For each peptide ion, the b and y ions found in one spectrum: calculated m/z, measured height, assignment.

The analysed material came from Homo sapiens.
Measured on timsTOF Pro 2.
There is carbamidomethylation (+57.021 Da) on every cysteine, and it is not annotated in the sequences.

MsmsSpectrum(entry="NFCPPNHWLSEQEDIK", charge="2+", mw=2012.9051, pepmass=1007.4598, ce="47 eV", mz=[262.119,422.149,632.325,867.357,1053.436,1166.520,1284.622,1398.665,1592.770], rel=[725,703,77,436,999,457,556,767,183], assignment=["b2","b3","y5","b7","b8","b9","y10","y11","y13"])

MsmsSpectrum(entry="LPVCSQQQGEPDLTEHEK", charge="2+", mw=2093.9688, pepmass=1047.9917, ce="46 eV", mz=[413.214,542.257,643.305,685.334,813.392,941.451,968.468,1127.515,1154.532,1538.708], rel=[226,379,321,394,547,787,999,481,489,335], assignment=["y3","y4","y5","b6","b7","b8","y8","b10","y10","y13"])

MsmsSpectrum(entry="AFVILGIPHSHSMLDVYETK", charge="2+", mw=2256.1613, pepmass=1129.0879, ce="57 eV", mz=[431.265,544.349,601.371,639.335,714.455,754.362,998.486,1309.609,1543.721,1618.841], rel=[747,807,81,762,999,429,696,407,474,481], assignment=["b4","b5","b6","y5","b7","y6","y8","y11","y13","b15"])

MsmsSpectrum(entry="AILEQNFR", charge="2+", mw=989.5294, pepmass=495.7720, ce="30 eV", mz=[322.187,436.230,564.289,693.331,806.416], rel=[504,387,235,999,812], assignment=["y2","y3","y4","y5","y6"])

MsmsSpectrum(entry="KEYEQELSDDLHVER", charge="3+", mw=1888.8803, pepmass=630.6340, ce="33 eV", mz=[270.648,304.162,327.190,403.230,421.208,485.733,504.238,540.289,542.275,550.251,606.796,653.373,670.826,678.309,744.336,768.400,807.352,816.879,883.427,920.436,970.459,1007.468,1083.543,1122.495,1212.585,1237.522,1350.606], rel=[614,369,672,899,141,477,593,286,763,336,386,999,282,498,431,642,626,332,340,303,477,303,323,182,609,398,460], assignment=["y4^2+","y2","y5^2+","y3","b3","y8^2+","b8^2+","y4","y9^2+","b4","y10^2+","y5","y11^2+","b5","b12^2+","y6","b6","y13^2+","y7","b7","y8","b8","y9","b9","y10","b10","b11"])